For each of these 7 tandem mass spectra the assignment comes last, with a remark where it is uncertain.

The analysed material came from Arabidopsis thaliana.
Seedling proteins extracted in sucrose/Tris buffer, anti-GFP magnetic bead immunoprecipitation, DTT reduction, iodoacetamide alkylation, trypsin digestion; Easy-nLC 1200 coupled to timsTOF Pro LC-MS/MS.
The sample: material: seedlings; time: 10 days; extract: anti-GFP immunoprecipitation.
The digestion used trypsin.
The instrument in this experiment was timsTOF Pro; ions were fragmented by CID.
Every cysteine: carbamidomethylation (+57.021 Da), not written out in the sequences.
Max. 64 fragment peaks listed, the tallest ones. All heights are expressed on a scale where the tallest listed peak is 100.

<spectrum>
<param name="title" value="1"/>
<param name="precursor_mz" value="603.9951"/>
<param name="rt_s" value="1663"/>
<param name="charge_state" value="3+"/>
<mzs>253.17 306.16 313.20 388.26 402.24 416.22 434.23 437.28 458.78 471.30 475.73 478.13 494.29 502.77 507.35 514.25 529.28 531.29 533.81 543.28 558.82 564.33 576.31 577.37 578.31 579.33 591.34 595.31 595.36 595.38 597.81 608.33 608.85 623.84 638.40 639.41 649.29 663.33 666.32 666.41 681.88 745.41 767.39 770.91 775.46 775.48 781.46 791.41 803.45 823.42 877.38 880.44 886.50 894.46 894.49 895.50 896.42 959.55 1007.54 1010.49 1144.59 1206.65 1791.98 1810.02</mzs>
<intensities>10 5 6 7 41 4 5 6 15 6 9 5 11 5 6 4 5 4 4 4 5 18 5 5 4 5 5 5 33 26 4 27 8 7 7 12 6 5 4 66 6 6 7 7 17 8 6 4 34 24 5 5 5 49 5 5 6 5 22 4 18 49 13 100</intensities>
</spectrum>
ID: LRPLDAHLAGSDNKFR - 0.90
Calculated monoisotopic mass: 1808.9646 Da
Error: -0.6 ppm
Share of listed intensity explained: 49%
Order taken from the database: L1-R2, P3-D5, G10-D12, N13-R16
Annotation: 253.17 b2-NH3, 402.24 b7++, 458.78 b8++, 494.29 b9++, 564.33 y4, 595.36 b5, 608.33 y11++, 623.84 b12++, 638.40 a6, 666.41 b6, 770.91 y14++, 775.46 a7, 803.45 b7, 823.42 y7, 894.46 y8, 1007.54 y9, 1144.59 y10

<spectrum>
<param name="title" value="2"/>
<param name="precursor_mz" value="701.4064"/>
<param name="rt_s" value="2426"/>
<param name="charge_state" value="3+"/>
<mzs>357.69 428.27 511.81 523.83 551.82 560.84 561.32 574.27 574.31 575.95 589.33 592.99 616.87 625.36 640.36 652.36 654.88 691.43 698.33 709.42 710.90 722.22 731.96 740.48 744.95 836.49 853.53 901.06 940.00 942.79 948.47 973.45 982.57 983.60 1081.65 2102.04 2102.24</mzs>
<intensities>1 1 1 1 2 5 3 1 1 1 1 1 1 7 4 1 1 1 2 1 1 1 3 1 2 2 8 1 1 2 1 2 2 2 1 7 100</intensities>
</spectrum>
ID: SDRAPIPVGKVEPAVAIVQR - 0.60
Annotation: 551.82 b11-H2O++, 560.84 b11++, 625.36 y12-NH3++, 836.49 y8-NH3, 853.53 y8, 982.57 y9, 1081.65 y10

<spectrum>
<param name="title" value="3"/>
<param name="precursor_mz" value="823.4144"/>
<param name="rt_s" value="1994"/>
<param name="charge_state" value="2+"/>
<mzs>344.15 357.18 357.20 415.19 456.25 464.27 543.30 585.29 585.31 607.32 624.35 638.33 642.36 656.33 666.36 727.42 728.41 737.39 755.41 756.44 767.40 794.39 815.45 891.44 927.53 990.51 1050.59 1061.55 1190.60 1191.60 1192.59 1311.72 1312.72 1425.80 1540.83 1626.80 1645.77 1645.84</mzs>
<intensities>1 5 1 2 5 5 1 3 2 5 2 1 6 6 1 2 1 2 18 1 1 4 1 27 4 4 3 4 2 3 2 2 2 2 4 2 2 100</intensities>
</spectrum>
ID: [Acetyl]-AKDVEAVPGEGFQTR - 0.90
Calculated monoisotopic mass: 1644.8107 Da
Error: +2.1 ppm
Share of listed intensity explained: 78%
Order taken from the database: A1-D3, G9-R15
Annotation: 344.15 internal DVE, 357.18 b3, 415.19 internal DVEA, 456.25 b4, 585.29 b5, 638.33 b6-H2O, 656.33 b6, 737.39 b7-H2O, 755.41 b7, 794.39 y7, 891.44 y8, 990.51 y9, 1061.55 y10, 1190.60 y11, 1191.60 y11 isotope, 1645.84 parent

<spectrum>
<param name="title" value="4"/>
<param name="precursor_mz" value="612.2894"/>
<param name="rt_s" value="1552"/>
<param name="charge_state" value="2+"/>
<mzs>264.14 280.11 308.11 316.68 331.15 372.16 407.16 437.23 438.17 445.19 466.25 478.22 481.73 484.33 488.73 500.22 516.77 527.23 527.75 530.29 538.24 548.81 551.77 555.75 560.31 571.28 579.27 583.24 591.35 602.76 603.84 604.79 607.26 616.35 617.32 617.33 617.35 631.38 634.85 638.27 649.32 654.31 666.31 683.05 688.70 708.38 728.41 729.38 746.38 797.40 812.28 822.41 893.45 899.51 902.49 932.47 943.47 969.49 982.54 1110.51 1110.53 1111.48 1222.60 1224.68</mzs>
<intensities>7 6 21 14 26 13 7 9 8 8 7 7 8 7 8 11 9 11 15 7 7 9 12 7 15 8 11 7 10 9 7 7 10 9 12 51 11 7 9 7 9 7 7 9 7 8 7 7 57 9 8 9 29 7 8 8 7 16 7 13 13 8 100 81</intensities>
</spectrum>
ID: LGCFEGANEVK - 0.99
Calculated monoisotopic mass: 1222.5652 Da
Error: -0.8 ppm
Share of listed intensity explained: 26%
Order taken from the database: G2-C3, A7-K11
Annotation: 331.15 b3, 372.16 internal EGAN, 478.22 b4, 555.75 y10++, 560.31 y5, 607.26 b5, 617.33 y6, 746.38 y7, 893.45 y8, 1110.51 y10

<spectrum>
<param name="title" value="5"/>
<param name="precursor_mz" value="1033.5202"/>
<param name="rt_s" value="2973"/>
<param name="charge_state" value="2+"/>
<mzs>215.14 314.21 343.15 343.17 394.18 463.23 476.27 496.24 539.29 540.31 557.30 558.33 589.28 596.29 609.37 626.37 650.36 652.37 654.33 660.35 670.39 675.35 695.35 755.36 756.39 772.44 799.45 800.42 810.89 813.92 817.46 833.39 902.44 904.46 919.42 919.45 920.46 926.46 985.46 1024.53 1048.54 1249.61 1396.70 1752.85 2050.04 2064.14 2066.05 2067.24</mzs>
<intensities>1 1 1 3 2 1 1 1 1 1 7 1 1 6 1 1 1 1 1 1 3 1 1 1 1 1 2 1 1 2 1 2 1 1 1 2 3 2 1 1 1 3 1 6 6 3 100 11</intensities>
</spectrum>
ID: TIVQDLFSGSVSHVTTCSK - 0.90
Calculated monoisotopic mass: 2065.0150 Da
Error: +5.2 ppm
Share of listed intensity explained: 72%
Order taken from the database: T1-I2, Q4-D5, S8-S10, S12-H13, C17-K19
Annotation: 215.14 b2, 314.21 b3, 394.18 y3, 539.29 b5-H2O, 557.30 b5, 596.29 y5, 652.37 b6-H2O, 670.39 b6, 695.35 y6, 799.45 b7-H2O, 800.42 b7-NH3, 817.46 b7, 919.42 y8, 926.46 y17++, 1024.53 parent-H2O++, 1048.54 b10, 1249.61 y12, 1752.85 y16, 2066.05 parent

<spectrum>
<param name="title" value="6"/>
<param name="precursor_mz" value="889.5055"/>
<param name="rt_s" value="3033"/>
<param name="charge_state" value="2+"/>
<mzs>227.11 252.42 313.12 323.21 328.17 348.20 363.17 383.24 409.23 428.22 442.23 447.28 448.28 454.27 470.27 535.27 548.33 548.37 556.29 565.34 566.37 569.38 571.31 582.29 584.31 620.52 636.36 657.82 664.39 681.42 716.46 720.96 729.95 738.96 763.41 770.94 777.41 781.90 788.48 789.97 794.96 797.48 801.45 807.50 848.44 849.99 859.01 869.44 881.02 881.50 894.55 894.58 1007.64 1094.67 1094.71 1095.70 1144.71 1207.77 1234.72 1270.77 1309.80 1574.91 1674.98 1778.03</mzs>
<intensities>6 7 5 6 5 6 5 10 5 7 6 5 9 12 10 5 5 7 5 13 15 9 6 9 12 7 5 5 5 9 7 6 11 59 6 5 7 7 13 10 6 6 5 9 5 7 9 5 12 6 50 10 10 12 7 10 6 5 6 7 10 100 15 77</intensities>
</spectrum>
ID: ATEPATLSIPHLVTSLK - 0.90
Calculated monoisotopic mass: 1776.9985 Da
Error: -1.2 ppm
Share of listed intensity explained: 36%
Order taken from the database: A1-E3, P4-T6, H11-V13, T14-K17
Annotation: 448.28 y4, 681.42 y13-H2O++, 729.95 y14-H2O++, 738.96 y14++, 794.96 y15-NH3++, 797.48 y7, 881.02 parent-NH3++, 894.55 y8, 1007.64 y9, 1094.67 y10, 1207.77 y11, 1778.03 parent

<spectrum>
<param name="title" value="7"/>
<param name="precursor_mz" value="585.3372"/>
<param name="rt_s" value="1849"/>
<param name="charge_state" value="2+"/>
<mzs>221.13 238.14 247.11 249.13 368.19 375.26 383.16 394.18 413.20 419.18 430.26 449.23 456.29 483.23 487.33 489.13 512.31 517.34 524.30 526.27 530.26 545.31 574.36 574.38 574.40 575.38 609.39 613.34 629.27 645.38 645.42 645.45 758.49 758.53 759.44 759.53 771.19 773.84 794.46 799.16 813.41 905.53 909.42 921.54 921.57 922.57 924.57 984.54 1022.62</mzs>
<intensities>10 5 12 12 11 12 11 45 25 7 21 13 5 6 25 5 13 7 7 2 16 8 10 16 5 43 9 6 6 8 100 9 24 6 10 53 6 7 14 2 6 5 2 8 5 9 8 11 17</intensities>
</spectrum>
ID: FTYLASAIRK - 0.90
Calculated monoisotopic mass: 1168.6604 Da
Error: -0.5 ppm
Share of listed intensity explained: 12%
Order taken from the database: L4-A5, A7-K10
Annotation: 487.33 y4, 574.36 y5, 758.49 y7, 921.54 y8, 1022.62 y9